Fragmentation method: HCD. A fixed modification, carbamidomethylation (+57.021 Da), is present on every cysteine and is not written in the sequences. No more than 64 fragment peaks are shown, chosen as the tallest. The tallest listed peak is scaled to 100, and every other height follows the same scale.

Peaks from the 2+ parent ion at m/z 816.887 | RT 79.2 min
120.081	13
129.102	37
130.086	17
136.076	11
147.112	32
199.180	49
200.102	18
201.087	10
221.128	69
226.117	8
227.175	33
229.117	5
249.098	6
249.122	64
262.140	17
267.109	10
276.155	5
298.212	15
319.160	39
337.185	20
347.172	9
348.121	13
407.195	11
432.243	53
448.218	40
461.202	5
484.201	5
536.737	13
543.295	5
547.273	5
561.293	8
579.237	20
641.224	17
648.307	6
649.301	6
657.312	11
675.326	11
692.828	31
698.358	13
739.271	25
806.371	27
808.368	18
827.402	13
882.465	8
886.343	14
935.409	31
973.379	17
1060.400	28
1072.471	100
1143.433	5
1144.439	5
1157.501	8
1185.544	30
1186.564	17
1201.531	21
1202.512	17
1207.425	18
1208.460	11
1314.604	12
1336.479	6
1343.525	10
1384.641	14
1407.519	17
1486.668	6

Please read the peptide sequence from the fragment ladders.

Precursor m/z 816.887 at 2+ works out to 1631.759 Da neutral mass.

The y ions, taken from the C-terminus, build up from water plus a proton (19.018):
y1 147.112: +128.094 = K
y2 262.140: +115.028 = D
y3 319.160: +57.020 = G
y4 432.243: +113.083 = L/I
y5 547.273: +115.030 = D
y6 675.326: +128.053 = Q
y7 806.371: +131.045 = M
y8 935.409: +129.038 = E
y9 1072.471: +137.062 = H
y10 1185.544: +113.073 = L/I
y12 1384.641: +199.097 = a mass that would fit A + Q
Whole peptide (MH+) minus the last y ion: 248.13 = a mass that would fit F + T

For the b series, read from the N-terminus and start from a proton (1.007):
b2 249.122: +248.115 = a mass that would fit F + T
b4 448.218: +199.096 = a mass that would fit A + Q
b5 561.293: +113.075 = L/I
b6 698.358: +137.065 = H
b7 827.402: +129.044 = E
b(n) 1201.531: +374.129 = a gap, not read here
b(n) 1314.604: +113.073 = L/I
b(n) 1486.668: +172.064 = a mass that would fit D + G
End of the b ladder to MH+ - H2O: 128.09 = K

The steps fix [gap 248.115][gap 199.096]LHEMQDLGDK, where a mass stands for residues that they leave open. Any L could be I.

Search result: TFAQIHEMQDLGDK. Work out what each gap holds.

248.115 Da is TF, whose residues add up to 248.116.
199.096 Da is AQ, whose residues add up to 199.096.
The peptide's calculated mass is 1631.761 Da.

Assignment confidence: 99%
Ions assigned:
147.112 → y1
262.140 → y2
319.160 → y3
432.243 → y4
547.273 → y5
675.326 → y6
806.371 → y7
935.409 → y8
1072.471 → y9
536.737 → y9^2
1185.544 → y10
657.312 → y11^2
1384.641 → y12
692.828 → y12^2
249.122 → b2
448.218 → b4
561.293 → b5
698.358 → b6
827.402 → b7
1201.531 → b10
1314.604 → b11
1486.668 → b13
129.102 → y1-H2O
130.086 → y1-NH3
648.307 → y11-H2O^2
543.295 → b5-H2O
649.301 → b11-NH3^2
221.128 → a2
808.368 → precursor-NH3^2
200.102 → int. AQ
229.117 → int. DL
249.098 → int. HE-H2O
267.109 → int. HE
347.172 → int. FAQ
120.081 → imm F